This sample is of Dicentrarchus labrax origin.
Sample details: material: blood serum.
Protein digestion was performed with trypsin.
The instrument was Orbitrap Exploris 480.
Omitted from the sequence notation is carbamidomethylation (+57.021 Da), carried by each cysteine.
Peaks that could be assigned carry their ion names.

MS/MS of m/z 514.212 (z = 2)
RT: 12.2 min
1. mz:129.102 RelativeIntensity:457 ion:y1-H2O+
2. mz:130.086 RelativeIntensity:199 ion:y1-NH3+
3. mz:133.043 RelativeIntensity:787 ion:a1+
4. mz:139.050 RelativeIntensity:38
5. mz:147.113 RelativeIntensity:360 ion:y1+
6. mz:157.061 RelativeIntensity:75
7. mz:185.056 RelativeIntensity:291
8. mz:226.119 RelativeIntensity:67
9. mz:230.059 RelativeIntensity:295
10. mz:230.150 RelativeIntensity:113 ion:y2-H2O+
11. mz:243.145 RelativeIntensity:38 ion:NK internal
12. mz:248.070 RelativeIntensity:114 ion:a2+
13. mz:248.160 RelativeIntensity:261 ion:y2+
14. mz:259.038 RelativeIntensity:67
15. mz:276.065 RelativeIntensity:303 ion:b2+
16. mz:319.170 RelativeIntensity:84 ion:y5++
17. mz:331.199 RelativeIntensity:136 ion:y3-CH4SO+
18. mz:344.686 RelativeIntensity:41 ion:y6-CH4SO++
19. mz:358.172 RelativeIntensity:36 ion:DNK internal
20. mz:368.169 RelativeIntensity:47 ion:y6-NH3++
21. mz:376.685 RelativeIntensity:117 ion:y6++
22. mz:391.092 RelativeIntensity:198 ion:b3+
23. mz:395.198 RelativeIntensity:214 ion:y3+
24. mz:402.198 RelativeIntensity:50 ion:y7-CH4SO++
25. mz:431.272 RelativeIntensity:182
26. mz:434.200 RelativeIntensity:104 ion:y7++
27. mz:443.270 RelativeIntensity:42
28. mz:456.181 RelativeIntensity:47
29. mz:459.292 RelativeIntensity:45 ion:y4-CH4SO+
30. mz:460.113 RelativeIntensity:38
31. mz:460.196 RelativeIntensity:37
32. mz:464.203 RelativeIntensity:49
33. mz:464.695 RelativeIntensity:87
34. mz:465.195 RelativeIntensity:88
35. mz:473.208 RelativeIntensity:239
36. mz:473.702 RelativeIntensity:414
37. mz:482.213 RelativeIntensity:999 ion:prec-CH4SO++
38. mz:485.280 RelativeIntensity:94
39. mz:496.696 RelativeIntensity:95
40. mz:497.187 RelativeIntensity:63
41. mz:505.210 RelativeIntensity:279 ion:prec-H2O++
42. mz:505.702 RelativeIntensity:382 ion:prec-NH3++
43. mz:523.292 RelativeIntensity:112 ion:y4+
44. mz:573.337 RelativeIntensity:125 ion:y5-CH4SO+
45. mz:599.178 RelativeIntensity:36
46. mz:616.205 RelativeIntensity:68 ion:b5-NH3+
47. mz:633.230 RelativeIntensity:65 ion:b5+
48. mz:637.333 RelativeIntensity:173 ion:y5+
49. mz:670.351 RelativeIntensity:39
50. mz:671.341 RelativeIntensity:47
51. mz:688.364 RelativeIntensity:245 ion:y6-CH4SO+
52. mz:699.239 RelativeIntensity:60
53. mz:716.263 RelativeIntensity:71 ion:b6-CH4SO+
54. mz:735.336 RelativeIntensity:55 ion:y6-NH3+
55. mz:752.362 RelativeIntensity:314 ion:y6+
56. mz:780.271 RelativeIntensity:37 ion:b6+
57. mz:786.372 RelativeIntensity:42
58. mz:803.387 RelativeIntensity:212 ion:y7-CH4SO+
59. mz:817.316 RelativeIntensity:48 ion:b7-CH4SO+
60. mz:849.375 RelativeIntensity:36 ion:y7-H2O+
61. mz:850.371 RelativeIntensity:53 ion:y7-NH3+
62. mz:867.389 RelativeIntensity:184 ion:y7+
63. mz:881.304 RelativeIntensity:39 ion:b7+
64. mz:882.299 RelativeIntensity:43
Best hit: CDDNKM(ox)TK (0.99)
PTMs: oxidation on M6
Elemental formula: C38H66N12O17S2
Calculated mass: 1026.4110 Da
Bond coverage: 7 of 7
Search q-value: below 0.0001
Organism: Dicentrarchus labrax
Observed mass: 1026.409 Da
Order taken from the database: none